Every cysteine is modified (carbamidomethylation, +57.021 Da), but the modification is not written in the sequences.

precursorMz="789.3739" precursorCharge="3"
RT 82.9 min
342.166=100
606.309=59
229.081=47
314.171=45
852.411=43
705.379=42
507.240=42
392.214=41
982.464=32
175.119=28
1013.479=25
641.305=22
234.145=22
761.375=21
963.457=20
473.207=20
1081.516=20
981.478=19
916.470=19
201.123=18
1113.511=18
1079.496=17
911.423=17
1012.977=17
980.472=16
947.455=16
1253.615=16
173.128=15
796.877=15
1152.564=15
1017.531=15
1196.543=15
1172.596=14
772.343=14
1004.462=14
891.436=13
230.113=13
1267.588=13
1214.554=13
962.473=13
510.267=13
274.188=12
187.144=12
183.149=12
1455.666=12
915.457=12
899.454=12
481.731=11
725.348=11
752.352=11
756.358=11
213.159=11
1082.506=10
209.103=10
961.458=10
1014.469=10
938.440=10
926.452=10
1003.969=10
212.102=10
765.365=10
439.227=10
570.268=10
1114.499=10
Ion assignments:
234.145 y2+
392.214 y4+
507.240 y5+
606.309 y6+
705.379 y7+
852.411 y8+
980.472 y9+
1081.516 y10+
1152.564 y11+
1253.615 y12+
1455.666 y14+
796.877 y15++
947.455 y18++
1012.977 y19++
229.081 b2+
342.166 b3+
473.207 b4+
911.423 b8+
982.464 b9+
1113.511 b10+
1214.554 b11+
916.470 y9-CH4SO+
481.731 y9-H2O++
915.457 y18-CH4SO++
938.440 y18-H2O++
1003.969 y19-H2O++
1004.462 y19-NH3++
756.358 b7-H2O+
1196.543 b11-H2O+
1267.588 b12-H2O+
314.171 a3+
173.128 internal TV-CO
201.123 internal TV
209.103 internal HA
212.102 internal TQ-H2O
230.113 internal TQ
439.227 internal TTVH
981.478 y9+ M+1
1013.479 y19++ M+1
Proposed sequence: (fo)-EALMTTVHAMTATQM(ox)VVDGTSK
Conf.: strong, 85%
Other possibilities: -
PTMs: formylation on the N-terminus and oxidation on M15 | Elemental formula: C97H164N26O36S3 | Monoisotopic mass: 2365.0964 Da | Bond coverage: 16 of 21 | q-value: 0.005 | Protein match: Glyceraldehyde-3-phosphate dehydrogenase (GAP, D7FSU9) | Location: 214-235 | Protein's organism: Ectocarpus siliculosus | Observed mass: 2365.100 Da | Residues the ladder does not order: E1-A2, T5-V7, G19-T20, S21-K22

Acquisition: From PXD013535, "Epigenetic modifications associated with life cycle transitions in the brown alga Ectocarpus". Source species: Ectocarpus siliculosus. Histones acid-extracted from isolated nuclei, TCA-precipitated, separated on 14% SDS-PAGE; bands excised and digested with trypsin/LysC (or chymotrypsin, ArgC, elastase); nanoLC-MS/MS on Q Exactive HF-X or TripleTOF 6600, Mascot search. Experimental condition: strain: Ec32; material: histones from isolated nuclei; extract: acid-extracted histones, SDS-PAGE gel band, protease digest. Digestion enzyme: trypsin. The spectra come from Q Exactive HF-X, and fragmentation was by HCD.